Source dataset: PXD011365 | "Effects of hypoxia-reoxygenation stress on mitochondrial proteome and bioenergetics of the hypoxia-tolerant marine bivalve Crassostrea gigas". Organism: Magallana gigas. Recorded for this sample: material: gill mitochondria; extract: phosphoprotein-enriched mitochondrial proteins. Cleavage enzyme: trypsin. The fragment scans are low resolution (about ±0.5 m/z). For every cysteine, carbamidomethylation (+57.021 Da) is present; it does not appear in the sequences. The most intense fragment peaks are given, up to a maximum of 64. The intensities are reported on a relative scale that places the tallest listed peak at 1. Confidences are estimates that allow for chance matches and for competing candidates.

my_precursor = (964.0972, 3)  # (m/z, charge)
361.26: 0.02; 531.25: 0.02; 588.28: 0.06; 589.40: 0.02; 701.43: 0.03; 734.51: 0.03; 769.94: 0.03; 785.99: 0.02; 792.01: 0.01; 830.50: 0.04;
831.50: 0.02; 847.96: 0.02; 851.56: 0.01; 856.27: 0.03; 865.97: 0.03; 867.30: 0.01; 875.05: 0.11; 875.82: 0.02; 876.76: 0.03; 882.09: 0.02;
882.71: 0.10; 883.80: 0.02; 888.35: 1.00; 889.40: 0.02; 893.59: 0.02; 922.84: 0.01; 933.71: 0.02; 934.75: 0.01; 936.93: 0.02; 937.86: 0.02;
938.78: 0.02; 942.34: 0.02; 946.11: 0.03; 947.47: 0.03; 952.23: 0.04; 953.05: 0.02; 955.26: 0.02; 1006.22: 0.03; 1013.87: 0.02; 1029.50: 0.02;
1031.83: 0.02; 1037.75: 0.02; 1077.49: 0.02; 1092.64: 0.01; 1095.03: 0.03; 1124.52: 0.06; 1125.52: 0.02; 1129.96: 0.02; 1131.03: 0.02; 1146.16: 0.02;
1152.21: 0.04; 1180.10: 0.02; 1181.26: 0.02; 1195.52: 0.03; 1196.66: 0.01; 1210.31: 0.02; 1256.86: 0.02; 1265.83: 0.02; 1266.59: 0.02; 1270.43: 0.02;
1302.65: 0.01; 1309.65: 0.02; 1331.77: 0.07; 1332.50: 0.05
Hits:
#1 EVPM[+15.9949]DDNFREAFNNAYMELGGLGER, probability 0.99
Mods: oxidation on M4
Molecular formula: C123H184N34O43S2
Theoretical neutral mass: 2889.2698 Da
Mass error: -0.0 ppm
Explained intensity: 55%
Neutral mass: 2889.270 Da
Order taken from the database: E1-V2, P3-F12, Y16-M17, L19-G20, G21-R25
Fragment ions:
888.35 → y23 3+
875.05 → b15-H2O 2+
1331.77 → y23 2+
1124.52 → y10
830.50 → y8
734.51 → b12 2+
701.43 → y7
1195.52 → y11
531.25 → y5
1125.52 → y10 iso1
831.50 → y8 iso1
1309.65 → y12
1196.66 → y11 iso1